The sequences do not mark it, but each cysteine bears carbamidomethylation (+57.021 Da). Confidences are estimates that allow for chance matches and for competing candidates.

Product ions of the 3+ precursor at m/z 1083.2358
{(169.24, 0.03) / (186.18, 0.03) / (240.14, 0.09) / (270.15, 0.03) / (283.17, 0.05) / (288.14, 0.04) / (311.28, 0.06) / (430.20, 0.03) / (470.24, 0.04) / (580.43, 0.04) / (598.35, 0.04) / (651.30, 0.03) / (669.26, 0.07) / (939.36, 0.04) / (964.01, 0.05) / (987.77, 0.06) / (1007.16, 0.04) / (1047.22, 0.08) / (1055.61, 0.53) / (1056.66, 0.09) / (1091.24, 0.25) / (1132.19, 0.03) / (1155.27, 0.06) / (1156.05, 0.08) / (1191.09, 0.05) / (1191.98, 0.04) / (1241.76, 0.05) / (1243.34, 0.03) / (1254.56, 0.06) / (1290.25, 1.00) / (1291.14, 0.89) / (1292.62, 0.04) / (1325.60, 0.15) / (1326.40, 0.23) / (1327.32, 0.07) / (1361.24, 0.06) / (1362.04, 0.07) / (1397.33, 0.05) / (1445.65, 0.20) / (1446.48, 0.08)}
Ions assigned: y19^2 (1007.16) | y20^2 +P (1055.61) | y21^2 +A (1091.24) | y23^2 +AE (1191.09) | y24^2 +T (1241.76) | y25^2 +P (1290.25) | y26^2 +A (1325.60) | y27^2 +A (1361.24) | y29^3 +PA (964.01) | y30^3 +A (987.77) | b7 (598.35) | b8 +A (669.26) | b8-H2O (651.30) | y29^2 or b30^2 (1445.65)
Matches:
1. ESAAPAAAPTAEAPPPSVVTRPEPQ[+0.9840]ALPSPAIR, 0.40
Precursor neutral mass: 3246.686 Da

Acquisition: The study's record names Homo sapiens and Human coronavirus OC43. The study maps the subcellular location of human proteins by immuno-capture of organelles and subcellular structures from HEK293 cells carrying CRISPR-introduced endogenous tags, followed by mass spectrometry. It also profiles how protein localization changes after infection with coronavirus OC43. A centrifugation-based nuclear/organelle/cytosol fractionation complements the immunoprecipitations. Recorded for this sample: strain: HEK293; material: cells. The peptides result from digestion with trypsin. Peptides were fragmented with HCD and the spectra were recorded on Orbitrap Fusion Lumos. MS2 resolution: low (0.5 m/z tolerance).